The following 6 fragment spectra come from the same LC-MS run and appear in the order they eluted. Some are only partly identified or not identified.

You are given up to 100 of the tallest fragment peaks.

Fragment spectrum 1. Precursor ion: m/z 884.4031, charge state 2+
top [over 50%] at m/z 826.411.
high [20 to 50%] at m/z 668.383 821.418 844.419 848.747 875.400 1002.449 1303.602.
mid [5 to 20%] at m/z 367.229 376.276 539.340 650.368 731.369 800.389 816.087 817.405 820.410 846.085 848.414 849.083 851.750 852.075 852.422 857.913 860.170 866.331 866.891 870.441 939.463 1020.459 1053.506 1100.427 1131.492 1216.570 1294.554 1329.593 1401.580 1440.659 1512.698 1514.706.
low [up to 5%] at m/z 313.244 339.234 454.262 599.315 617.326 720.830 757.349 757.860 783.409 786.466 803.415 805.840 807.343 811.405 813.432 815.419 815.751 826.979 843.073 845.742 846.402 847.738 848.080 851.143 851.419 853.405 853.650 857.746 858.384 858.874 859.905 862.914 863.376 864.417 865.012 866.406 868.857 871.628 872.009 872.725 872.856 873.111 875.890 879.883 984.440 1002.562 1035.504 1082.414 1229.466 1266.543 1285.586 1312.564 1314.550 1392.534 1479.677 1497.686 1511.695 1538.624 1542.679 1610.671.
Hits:
  [TMT6plex]-HSYNS[Phospho]SDEYK[TMT6plex] (0.98)
Observed mass: 1766.792 Da
Labelled peaks: 339.234 = a1+, 367.229 = b1+, 376.276 = y1+, 454.262 = b2+, 539.340 = y2+, 599.315 = b3-H2O+, 617.326 = b3+, 650.368 = y3-H2O+, 668.383 = y3+, 731.369 = b4+, 783.409 = y4+, 800.389 = b5-H3PO4+, 870.441 = y5+, 875.400 = precursor-H2O++, 875.890 = precursor-NH3++, 939.463 = y6-H3PO4+, 1002.449 = b7-H3PO4+, 1053.506 = y7-H3PO4+, 1082.414 = b7-H2O+, 1100.427 = b7+, 1131.492 = b8-H3PO4+, 1216.570 = y8-H3PO4+, 1229.466 = b8+, 1294.554 = b9-H3PO4+, 1303.602 = y9-H3PO4+, 1314.550 = y8+, 1392.534 = b9+, 1401.580 = y9+

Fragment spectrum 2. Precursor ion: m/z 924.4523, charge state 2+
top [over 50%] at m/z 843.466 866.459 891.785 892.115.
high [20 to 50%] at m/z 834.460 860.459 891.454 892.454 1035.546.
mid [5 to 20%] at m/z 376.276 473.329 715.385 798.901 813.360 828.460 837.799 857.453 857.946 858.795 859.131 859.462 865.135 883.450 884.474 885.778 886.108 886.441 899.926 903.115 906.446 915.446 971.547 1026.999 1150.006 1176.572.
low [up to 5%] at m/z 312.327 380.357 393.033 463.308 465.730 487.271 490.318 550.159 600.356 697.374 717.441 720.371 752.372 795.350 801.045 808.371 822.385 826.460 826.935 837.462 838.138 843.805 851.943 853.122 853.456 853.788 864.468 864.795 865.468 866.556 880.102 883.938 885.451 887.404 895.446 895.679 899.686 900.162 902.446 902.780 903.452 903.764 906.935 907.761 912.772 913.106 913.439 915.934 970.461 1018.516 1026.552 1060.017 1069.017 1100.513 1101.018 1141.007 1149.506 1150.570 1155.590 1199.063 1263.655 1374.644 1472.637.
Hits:
  [TMT6plex]-TSS[Phospho]IDGNM[Oxidation]NNIK[TMT6plex] (0.40)
  [TMT6plex]-TS[Phospho]SIDGNM[Oxidation]NNIK[TMT6plex] (0.30)
  [TMT6plex]-T[Phospho]SSIDGNM[Oxidation]NNIK[TMT6plex] (0.20)
Positional isomers that this scan does not fully resolve.
Observed mass: 1846.890 Da
Labelled peaks under the best match: 376.276 = y1+, 487.271 = b3-H3PO4+, 600.356 = b4-H3PO4+, 715.385 = b5-H3PO4+, 717.441 = y4+, 795.350 = b5-H2O+, 813.360 = b5+, 886.441 = b7-H3PO4+, 892.454 = precursor-CH4SO++, 915.446 = precursor-H2O++, 915.934 = precursor-NH3++, 971.547 = y7-CH4SO+, 1018.516 = y7-NH3+, 1035.546 = y7+, 1150.570 = y8+, 1263.655 = y9+, 1374.644 = b11-H3PO4+, 1472.637 = b11+

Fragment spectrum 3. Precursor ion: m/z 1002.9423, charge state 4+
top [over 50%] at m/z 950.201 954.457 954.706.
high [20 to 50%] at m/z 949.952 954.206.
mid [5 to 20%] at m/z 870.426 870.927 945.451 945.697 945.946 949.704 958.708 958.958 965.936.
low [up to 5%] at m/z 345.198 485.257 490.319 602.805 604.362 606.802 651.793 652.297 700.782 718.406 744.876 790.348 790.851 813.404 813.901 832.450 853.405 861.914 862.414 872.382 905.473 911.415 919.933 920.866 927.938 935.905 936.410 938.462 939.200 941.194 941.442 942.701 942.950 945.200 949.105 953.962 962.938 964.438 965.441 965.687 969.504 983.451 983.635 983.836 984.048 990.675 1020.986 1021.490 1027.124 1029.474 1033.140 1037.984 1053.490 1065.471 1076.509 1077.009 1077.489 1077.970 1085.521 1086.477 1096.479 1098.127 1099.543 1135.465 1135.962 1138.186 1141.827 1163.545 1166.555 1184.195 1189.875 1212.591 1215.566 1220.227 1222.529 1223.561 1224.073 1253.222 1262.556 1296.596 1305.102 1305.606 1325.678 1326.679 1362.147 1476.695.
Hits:
  [TMT6plex]-DS[Phospho]SRHS[Phospho]NNIYNYQSVDNHYINEHNNNNK[TMT6plex] (0.45)
  [TMT6plex]-DSS[Phospho]RHS[Phospho]NNIYNYQSVDNHYINEHNNNNK[TMT6plex] (0.30)
  [TMT6plex]-DS[Phospho]S[Phospho]RHSNNIYNYQSVDNHYINEHNNNNK[TMT6plex] (0.15)
Positional isomers that this scan does not fully resolve.
Observed mass: 4007.740 Da
Labelled peaks under the best match: 345.198 = b1+, 485.257 = y6++, 490.319 = y2+, 604.362 = y3+, 606.802 = y8++, 651.793 = b9-H3PO4++, 652.297 = b9-H3PO4++ iso1, 700.782 = b9++, 718.406 = y4+, 744.876 = y10++, 790.348 = b11-H3PO4++, 790.851 = b11-H3PO4++ iso1, 813.404 = y11++, 813.901 = y11++ iso1, 832.450 = y5+, 861.914 = y12-NH3++, 862.414 = y12-NH3++ iso1, 870.426 = y12++, 870.927 = y12++ iso1, 920.866 = b12++, 927.938 = y13++, 935.905 = b13-H3PO4++, 936.410 = b13-H3PO4++ iso1, 969.504 = y6+, 1020.986 = y15++, 1021.490 = y15++ iso1, 1076.509 = y16-NH3++, 1077.009 = y16-NH3++ iso1, 1086.477 = b16-H3PO4++, 1135.465 = b16++, 1135.962 = b16++ iso1, 1166.555 = y17++, 1212.591 = y8+, 1223.561 = y18++, 1224.073 = y18++ iso1, 1296.596 = y19-NH3++, 1305.102 = y19++, 1305.606 = y19++ iso1, 1325.678 = y9+, 1326.679 = y9+ iso1

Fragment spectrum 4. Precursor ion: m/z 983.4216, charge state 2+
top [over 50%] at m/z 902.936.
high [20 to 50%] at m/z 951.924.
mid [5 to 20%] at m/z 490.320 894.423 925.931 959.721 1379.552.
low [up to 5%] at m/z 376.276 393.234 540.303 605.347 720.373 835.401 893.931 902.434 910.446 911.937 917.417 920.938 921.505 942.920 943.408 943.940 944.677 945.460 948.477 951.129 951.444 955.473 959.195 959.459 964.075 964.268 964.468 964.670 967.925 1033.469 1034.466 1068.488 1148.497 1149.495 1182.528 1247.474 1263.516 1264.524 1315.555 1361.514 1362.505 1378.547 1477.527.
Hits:
  [TMT6plex]-YFM[Oxidation]NYS[Phospho]DDDNK[TMT6plex] (0.90)
Observed mass: 1964.829 Da
Labelled peaks: 376.276 = y1+, 393.234 = b1+, 490.320 = y2+, 540.303 = b2+, 605.347 = y3+, 720.373 = y4+, 835.401 = y5+, 1033.469 = b6-H3PO4+, 1148.497 = b7-H3PO4+, 1263.516 = b8-H3PO4+, 1378.547 = b9-H3PO4+

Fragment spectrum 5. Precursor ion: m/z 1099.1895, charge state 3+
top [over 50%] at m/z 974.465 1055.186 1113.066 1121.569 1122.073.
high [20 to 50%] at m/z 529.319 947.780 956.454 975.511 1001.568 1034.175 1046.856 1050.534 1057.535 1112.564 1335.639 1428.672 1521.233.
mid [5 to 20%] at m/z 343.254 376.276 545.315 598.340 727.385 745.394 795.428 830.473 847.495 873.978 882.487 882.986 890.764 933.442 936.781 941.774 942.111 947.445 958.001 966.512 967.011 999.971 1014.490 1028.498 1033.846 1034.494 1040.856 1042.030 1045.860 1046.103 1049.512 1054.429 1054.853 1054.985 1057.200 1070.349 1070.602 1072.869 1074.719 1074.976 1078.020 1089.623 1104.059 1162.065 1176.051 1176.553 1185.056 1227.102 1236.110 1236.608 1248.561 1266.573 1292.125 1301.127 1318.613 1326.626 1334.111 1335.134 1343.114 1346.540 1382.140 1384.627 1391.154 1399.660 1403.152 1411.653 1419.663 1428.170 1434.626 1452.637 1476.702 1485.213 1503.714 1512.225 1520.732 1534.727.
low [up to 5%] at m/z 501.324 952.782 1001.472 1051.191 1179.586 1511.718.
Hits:
  [TMT6plex]-IGES[Phospho]ENDYEGEREFLELENSNRK[TMT6plex] (0.99)
Observed mass: 3294.547 Da
Labelled peaks: 343.254 = b1+, 376.276 = y1+, 501.324 = a3+, 529.319 = b3+, 545.315 = y7++, 598.340 = b4-H3PO4+, 727.385 = b5-H3PO4+, 795.428 = y11-H2O++, 830.473 = y5-NH3+, 847.495 = y5+, 873.978 = y12-NH3++, 882.487 = y12++, 882.986 = y12++ iso1, 956.454 = b7-H3PO4+, 966.512 = y14-H2O++, 967.011 = y14-NH3++, 975.511 = y14++, 1054.429 = b7+, 1054.985 = b16-H3PO4++, 1089.623 = y7+, 1112.564 = y16-H2O++, 1113.066 = y16-NH3++, 1121.569 = y16++, 1122.073 = y16++ iso1, 1176.051 = b18-H3PO4++, 1176.553 = b18-H3PO4++ iso1, 1227.102 = y18-H2O++, 1236.110 = y18++, 1236.608 = y18++ iso1, 1248.561 = b9-H3PO4+, 1292.125 = y19-NH3++, 1335.134 = y20-H3PO4++, 1346.540 = b9+, 1399.660 = y21-H3PO4++, 1411.653 = b22-H3PO4++, 1428.170 = y22-H3PO4++, 1428.672 = y22-H3PO4++ iso1, 1434.626 = b11-H3PO4+

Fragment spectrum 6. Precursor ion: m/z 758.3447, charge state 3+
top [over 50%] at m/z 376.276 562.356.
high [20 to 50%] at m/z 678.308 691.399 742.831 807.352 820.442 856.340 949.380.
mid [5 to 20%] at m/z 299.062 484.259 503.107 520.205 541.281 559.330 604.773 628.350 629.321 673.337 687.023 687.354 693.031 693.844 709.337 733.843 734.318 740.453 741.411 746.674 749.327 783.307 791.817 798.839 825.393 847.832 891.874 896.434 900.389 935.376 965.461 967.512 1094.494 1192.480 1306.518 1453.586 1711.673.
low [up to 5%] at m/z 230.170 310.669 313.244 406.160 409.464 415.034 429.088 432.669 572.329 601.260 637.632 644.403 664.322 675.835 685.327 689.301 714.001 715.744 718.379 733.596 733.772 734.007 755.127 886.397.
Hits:
  [TMT6plex]-SIES[Phospho]VAS[Phospho]ENFEEWK[TMT6plex] (0.98)
Observed mass: 2272.012 Da
Labelled peaks: 230.170 = tag ion, 376.276 = y1+, 406.160 = int. FEE, 484.259 = y5++, 520.205 = int. ENFE, 541.281 = y6++, 559.330 = b3+, 562.356 = y2+, 628.350 = b4-H3PO4+, 675.835 = y9-H3PO4++, 689.301 = y8++, 691.399 = y3+, 820.442 = y4+, 825.393 = b5+, 896.434 = b6+, 965.461 = b7-H3PO4+, 967.512 = y5+, 1094.494 = b8-H3PO4+, 1192.480 = b8+, 1306.518 = b9+, 1453.586 = b10+, 1711.673 = b12+

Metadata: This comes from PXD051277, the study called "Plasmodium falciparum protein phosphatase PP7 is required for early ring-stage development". The origin of the sample is Plasmodium falciparum 3D7. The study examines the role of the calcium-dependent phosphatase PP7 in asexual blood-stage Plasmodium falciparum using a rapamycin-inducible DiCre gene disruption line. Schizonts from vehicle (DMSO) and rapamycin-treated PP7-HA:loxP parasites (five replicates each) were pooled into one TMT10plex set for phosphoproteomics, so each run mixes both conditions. Sample details: strain: 3D7 DiCre PP7-HA:loxP; material: schizonts (saponin-lysed parasite pellet); medium: RPMI 1640 with Albumax II in human erythrocytes; extract: SMOAC phosphopeptide enrichment, basic reversed-phase fractionation; tmt channels: vehicle (DMSO) vs rapamycin-induced PP7 disruption, 5 each; fraction: fraction 4. Digestion enzyme: trypsin. The instrument was Orbitrap Eclipse, and the fragmentation method was CID.